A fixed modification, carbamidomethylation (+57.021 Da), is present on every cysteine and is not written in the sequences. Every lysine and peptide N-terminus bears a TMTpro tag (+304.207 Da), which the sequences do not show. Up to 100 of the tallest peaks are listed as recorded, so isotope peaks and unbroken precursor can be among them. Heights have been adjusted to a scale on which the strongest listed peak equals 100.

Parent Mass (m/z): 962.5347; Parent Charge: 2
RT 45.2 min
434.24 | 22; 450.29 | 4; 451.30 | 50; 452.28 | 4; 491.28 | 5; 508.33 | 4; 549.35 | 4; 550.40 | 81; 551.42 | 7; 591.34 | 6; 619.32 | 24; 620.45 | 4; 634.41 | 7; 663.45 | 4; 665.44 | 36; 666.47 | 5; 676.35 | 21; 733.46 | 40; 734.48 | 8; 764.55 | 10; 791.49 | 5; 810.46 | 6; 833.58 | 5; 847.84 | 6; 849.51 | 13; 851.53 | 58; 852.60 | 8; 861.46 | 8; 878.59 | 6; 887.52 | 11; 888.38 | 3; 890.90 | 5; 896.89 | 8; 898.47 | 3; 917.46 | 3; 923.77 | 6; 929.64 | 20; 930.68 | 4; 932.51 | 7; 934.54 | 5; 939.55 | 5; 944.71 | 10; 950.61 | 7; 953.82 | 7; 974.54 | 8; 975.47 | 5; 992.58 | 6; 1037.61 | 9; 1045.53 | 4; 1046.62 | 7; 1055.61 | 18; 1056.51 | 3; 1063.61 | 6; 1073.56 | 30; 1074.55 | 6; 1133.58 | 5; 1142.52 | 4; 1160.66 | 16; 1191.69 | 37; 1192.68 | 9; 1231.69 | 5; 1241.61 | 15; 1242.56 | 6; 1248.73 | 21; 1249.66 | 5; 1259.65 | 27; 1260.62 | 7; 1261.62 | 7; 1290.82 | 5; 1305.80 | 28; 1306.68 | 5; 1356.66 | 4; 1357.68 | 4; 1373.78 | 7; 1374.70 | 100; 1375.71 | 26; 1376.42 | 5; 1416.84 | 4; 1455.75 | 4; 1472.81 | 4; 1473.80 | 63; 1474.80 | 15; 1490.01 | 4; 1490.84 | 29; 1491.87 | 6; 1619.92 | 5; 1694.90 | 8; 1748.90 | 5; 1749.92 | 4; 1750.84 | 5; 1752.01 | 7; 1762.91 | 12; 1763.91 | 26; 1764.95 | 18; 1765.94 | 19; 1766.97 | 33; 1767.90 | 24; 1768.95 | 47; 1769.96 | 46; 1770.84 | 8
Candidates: {"EGQGGPGSVSVDVK": "confident"}
Modified residues: only the fixed ones; Elemental formula: C70[13C]14H140N18[15N]4O28; Error: -0.5 ppm; Matched intensity: 66%; Cleavages seen: 12 of 13; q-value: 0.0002; Species: Homo sapiens; Residues the ladder does not order: P6-G7
Peak identities: 1374.70 (b12) | 550.40 (y2) | 1473.80 (b13) | 851.53 (y5) | 451.30 (y1) | 733.46 (b5) | 1191.69 (y9) | 665.44 (y3) | 1073.56 (b9) | 1490.84 (y13) | 1305.80 (y11) | 1259.65 (b11) | 1375.71 (b12 M+1) | 619.32 (b3) | 434.24 (b1) | 676.35 (b4) | 1248.73 (y10) | 1055.61 (b9-H2O) | 1160.66 (b10) | 1241.61 (b11-H2O) | 1474.80 (b13 M+1) | 887.52 (b7) | 764.55 (y4) | 1192.68 (y9 M+1) | 1037.61 (y7) | 852.60 (y5 M+1) | 974.54 (b8) | 734.48 (b5 M+1) | 1260.62 (b11 M+1) | 950.61 (y6) | 551.42 (y2 M+1) | 932.51 (y6-H2O) | 1491.87 (y13 M+1) | 591.34 (a3) | 1074.55 (b9 M+1) | 833.58 (y5-H2O) | 975.47 (b8 M+1) | 1306.68 (y11 M+1) | 1249.66 (y10 M+1) | 491.28 (b2) | 666.47 (y3 M+1) | 620.45 (b3 M+1) | 1142.52 (b10-H2O) | 1357.68 (b12-NH3) | 1472.81 (y13-H2O) | 1045.53 (a9) | 1356.66 (b12-H2O) | 1455.75 (b13-H2O) | 452.28 (y1 M+1) | 1416.84 (y12-NH3) | 888.38 (b7 M+1)

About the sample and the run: Taxonomy: Homo sapiens. Retina punches were lysed in SDS/TEAB by bead beating and sonication, then S-Trap trypsin digested and TMTpro 16-plex labelled. The mixture was split into 20 online high-pH fractions, then run on low-pH 140-min RP LC on an Orbitrap Eclipse with SPS-MS3. Experimental condition: material: retina (macular punch inferior to fovea); mixed in multiplex: post-mortem interval 12 h and 18 h, 7 donors; fraction: high pH fraction 21% acetonitrile. The proteins were cleaved with trypsin. Data were collected with CID fragmentation on Orbitrap Eclipse. Expect fragment mass errors of up to 0.5 m/z.